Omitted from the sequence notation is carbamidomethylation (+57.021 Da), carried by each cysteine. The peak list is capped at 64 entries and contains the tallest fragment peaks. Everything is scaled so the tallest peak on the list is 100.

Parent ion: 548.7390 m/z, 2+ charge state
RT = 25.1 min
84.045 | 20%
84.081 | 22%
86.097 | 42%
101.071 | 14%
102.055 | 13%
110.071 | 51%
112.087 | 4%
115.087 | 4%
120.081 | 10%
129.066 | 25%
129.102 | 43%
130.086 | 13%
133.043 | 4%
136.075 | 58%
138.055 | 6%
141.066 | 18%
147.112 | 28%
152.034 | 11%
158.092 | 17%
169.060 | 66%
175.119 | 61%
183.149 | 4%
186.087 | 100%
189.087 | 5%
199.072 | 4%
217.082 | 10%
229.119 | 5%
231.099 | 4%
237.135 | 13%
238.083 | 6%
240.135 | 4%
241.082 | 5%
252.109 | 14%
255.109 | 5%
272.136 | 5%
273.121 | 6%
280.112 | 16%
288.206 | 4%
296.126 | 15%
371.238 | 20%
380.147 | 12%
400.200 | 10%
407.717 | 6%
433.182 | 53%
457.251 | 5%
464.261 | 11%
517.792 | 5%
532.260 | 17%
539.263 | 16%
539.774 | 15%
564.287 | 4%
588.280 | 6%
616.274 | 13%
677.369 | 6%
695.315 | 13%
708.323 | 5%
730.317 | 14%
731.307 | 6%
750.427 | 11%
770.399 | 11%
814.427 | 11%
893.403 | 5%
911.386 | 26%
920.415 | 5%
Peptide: GQSEYVHNY, probability 0.99
Mods: none
Formula: C48H65N13O17
Monoisotopic mass: 1095.4621 Da
Backbone bonds with an ion: 6 of 8
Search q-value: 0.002
Protein match: Uncharacterized protein (A0A7M7G0T6)
Position in protein: 813-821
Observed mass: 1095.463 Da
Specificity: one end was not made by the enzyme
Order not fixed by the main ion series: G1-Q2, N8-Y9
Annotated peaks:
immonium E-H2O	84.045
immonium Q	101.071
immonium E	102.055
immonium H	110.071
immonium Y	136.075
a2	158.092
b2-NH3	169.060
b2	186.087
b3-H2O	255.109
b3	273.121
y2	296.126
int. SEY	380.147
int. YVH	400.200
y3	433.182
y4	532.260
y5	695.315
y7	911.386

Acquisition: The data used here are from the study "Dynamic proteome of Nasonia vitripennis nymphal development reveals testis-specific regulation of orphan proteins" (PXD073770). Derived from Nasonia vitripennis. The proteins had been digested by trypsin. Spectra were acquired on Q Exactive HF.